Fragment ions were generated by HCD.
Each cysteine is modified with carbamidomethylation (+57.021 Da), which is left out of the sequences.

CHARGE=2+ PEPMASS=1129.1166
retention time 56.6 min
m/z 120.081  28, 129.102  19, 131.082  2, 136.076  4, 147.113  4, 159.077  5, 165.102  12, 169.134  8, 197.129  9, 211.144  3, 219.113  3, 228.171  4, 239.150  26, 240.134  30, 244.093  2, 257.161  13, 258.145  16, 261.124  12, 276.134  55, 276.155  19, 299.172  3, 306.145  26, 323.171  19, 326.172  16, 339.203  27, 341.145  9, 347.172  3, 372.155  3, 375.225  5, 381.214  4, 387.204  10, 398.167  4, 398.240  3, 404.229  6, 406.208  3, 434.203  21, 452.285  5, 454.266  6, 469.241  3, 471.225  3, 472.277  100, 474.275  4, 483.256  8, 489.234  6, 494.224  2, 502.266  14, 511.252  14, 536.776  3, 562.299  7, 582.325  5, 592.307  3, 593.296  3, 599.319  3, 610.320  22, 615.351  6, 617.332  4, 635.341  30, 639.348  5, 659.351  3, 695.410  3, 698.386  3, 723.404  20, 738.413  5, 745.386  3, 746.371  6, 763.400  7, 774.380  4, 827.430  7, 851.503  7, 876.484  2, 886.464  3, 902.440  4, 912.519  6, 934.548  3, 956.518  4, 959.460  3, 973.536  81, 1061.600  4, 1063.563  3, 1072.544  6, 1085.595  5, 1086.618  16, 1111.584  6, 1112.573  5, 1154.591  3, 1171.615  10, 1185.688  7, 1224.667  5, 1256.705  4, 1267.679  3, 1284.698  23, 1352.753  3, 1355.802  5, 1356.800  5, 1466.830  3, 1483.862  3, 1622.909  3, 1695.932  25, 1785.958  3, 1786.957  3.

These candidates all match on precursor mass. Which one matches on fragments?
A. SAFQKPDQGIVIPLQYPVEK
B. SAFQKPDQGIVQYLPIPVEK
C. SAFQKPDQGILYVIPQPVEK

The peptide is SAFQKPDQGIVIPLQYPVEK (A).

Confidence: 0.99
Matched peaks: 120.081 is immonium F; 129.102 is y1-H2O; 131.082 is a2; 136.076 is immonium Y; 147.113 is y1; 159.077 is b2; 169.134 is int(PV-CO); 197.129 is int(PV); 211.144 is int(IP); 219.113 is int(AF); 244.093 is int(DQ); 257.161 is int(QK); 258.145 is y2-H2O; 261.124 is int(YP); 276.134 is int(FQ); 276.155 is y2; 299.172 is int(QGI); 306.145 is b3; 326.172 is int(PVE); 339.203 is int(PLQ); 341.145 is int(PDQ); 347.172 is int(AFQ); 375.225 is y3; 398.167 is int(PDQG); 398.240 is int(QGIV); 404.229 is int(FQK); 406.208 is a4; 434.203 is b4; 452.285 is int(IPLQ); 454.266 is y4-H2O; 469.241 is int(QKPD); 472.277 is y4; 489.234 is int(YPVE); 502.266 is int(PLQY); 511.252 is int(PDQGI); 536.776 is b10^2; 562.299 is b5; 599.319 is int(PLQYP); 610.320 is int(PDQGIV); 617.332 is y5-H2O; 635.341 is y5; 659.351 is b6; 698.386 is int(PLQYPV); 745.386 is y6-H2O; 746.371 is y6-NH3; 763.400 is y6; 774.380 is b7; 876.484 is y7; 902.440 is b8; 912.519 is y16^2; 956.518 is y8-NH3; 959.460 is b9; 973.536 is y8; 1072.544 is b10; 1085.595 is y19^2; 1086.618 is y9; 1154.591 is b11-NH3; 1171.615 is b11; 1185.688 is y10; 1256.705 is a12; 1267.679 is b12-NH3; 1284.698 is b12; 1355.802 is y12; 1356.800 is y12 iso1; 1466.830 is y13-NH3; 1483.862 is y13; 1695.932 is y15; 1785.958 is b16; 1786.957 is b16 iso1